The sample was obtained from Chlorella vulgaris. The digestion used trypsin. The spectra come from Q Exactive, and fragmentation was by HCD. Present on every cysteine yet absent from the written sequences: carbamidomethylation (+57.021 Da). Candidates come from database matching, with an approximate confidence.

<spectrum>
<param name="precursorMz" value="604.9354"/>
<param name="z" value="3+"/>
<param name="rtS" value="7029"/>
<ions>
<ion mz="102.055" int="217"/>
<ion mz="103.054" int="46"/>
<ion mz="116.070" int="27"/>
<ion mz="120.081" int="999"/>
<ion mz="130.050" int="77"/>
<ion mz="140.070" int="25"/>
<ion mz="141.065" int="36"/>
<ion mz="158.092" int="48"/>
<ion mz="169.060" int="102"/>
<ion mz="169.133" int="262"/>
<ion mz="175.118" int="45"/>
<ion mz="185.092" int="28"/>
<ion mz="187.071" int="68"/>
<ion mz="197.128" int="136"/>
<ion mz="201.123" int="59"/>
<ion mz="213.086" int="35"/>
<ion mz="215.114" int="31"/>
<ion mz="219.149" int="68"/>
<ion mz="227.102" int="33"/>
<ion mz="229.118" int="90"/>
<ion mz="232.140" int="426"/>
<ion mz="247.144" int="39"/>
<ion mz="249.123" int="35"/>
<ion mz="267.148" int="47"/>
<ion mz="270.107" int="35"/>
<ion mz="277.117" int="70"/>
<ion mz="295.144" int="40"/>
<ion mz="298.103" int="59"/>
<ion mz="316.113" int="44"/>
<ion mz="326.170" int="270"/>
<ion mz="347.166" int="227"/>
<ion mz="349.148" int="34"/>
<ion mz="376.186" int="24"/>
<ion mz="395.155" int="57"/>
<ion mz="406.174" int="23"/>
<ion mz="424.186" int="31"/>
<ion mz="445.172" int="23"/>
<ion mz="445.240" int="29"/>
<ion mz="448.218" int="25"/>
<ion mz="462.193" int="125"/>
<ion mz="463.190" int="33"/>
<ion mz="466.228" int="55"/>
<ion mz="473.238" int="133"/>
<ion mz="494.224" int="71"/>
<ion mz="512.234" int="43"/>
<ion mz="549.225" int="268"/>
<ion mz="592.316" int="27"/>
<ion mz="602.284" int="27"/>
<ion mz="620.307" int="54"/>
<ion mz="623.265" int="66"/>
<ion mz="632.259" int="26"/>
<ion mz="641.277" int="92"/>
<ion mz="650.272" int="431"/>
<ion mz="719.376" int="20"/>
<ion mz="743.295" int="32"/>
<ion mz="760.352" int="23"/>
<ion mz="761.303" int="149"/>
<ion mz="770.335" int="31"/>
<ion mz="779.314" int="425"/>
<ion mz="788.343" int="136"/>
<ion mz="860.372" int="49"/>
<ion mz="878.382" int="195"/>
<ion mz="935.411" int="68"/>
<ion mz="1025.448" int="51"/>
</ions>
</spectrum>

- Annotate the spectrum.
  a1 at 102.055, imm F at 120.081, y1-NH3 at 158.092, b2-H2O at 169.060, internal-PV-CO at 169.133, y1 at 175.118, b2 at 187.071, internal-PV at 197.128, internal-VE-CO at 201.123, y2-NH3 at 215.114, internal-FV-CO at 219.149, internal-EP at 227.102, internal-VE at 229.118, y2 at 232.140, internal-FV at 247.144, internal-EF-CO at 249.123, internal-FF-CO at 267.148, internal-EF at 277.117, internal-FF at 295.144, b3-H2O at 298.103, b3 at 316.113, internal-EPV at 326.170, y3 at 347.166, internal-VEF at 376.186, b4-H2O at 395.155, internal-EFF-H2O at 406.174, internal-EFF at 424.186, y4 at 462.193, internal-PVEF at 473.238, b5-H2O at 494.224, b5 at 512.234, y5 at 549.225, internal-PVEFF at 620.307, b6-H2O at 623.265, y6-H2O at 632.259, b6 at 641.277, y6 at 650.272, internal-PVEFFV at 719.376, a7 at 760.352, y7-H2O at 761.303, b7-H2O at 770.335, y7 at 779.314, b7 at 788.343, y8-H2O at 860.372, y8 at 878.382, b8 at 935.411, y9 at 1025.448

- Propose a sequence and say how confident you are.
  EGEPVEFFVETSDDGR
Assignment confidence: 0.99

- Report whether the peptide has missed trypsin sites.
  No missed sites.

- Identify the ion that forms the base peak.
  Peak m/z 120.081 -> imm F: the immonium ion of phenylalanine.